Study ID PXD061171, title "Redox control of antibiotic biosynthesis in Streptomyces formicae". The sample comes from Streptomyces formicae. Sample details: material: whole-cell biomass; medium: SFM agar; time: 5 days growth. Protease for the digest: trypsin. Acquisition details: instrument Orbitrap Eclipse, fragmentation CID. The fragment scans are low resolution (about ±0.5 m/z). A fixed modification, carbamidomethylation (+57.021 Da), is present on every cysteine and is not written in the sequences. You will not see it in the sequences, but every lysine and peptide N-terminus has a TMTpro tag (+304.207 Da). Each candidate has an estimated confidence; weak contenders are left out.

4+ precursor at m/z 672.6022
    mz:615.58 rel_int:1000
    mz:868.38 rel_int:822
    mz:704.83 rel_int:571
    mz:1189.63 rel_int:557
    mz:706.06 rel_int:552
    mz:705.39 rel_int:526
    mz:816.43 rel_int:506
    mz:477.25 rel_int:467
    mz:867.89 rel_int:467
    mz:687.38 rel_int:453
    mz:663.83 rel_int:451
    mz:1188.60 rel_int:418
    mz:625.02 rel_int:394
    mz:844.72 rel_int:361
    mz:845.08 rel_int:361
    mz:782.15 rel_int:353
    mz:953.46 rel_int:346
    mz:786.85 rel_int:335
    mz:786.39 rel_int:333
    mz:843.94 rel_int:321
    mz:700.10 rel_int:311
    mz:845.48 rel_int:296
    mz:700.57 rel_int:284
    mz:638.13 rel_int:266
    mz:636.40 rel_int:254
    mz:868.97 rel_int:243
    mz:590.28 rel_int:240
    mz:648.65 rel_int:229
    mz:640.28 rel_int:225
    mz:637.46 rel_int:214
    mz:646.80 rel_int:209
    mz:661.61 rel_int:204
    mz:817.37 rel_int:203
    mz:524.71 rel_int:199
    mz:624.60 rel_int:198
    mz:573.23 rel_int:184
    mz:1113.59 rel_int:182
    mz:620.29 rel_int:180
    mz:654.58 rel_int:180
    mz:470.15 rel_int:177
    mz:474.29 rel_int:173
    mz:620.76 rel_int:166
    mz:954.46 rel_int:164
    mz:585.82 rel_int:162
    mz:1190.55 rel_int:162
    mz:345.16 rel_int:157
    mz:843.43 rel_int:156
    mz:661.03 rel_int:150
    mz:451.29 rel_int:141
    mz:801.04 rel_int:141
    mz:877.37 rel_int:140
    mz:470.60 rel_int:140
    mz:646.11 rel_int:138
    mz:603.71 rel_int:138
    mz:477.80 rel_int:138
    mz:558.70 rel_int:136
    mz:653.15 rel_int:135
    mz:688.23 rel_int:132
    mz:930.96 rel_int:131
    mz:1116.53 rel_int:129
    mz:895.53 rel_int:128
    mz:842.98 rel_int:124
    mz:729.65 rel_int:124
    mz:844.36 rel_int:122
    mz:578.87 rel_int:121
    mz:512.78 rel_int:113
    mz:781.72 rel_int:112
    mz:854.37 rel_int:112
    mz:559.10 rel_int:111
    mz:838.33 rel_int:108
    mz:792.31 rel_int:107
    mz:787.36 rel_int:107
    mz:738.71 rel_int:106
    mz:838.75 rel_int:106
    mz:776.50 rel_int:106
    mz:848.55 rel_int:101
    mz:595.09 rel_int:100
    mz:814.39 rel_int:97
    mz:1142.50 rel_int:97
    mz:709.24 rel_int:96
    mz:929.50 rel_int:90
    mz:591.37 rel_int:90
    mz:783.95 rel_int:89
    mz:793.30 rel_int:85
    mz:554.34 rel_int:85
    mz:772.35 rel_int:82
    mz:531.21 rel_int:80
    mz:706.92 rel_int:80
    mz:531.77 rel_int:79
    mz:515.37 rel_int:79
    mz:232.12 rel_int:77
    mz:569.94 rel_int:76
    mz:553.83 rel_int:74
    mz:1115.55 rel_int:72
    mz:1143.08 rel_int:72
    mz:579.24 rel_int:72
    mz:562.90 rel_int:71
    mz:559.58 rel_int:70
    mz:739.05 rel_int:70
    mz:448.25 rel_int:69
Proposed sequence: VGESVERPLHYYHENVEGLR - firm, 99%
Modified residues: only the fixed ones; Molecular formula: C113[13C]7H184N32[15N]2O36; Monoisotopic mass: 2686.3788 Da; Bonds covered: 13 of 19; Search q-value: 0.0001; Taxon: Streptomyces formicae; Measured neutral mass: 2686.380 Da; Residues the ladder does not order: G2-E3, S4-V5, E6-R7, P8-L9, G18-R20
Identified fragments:
- 345.16: y3
- 474.29: y4
- 573.23: y5
- 687.38: y6
- 816.43: y7
- 953.46: y8
- 477.25: y8++
- 1116.53: y9
- 640.28: y10++
- 1142.50: y19++
- 590.28: b3
- 776.50: b5
- 531.77: b7++
- 636.40: b9++
- 704.83: b10++
- 786.85: b11++
- 868.38: b12++
- 579.24: b12+++
- 625.02: b13+++
- 739.05: b16+++
- 591.37: b3 isotope
- 688.23: y6 isotope
- 817.37: y7 isotope
- 954.46: y8 isotope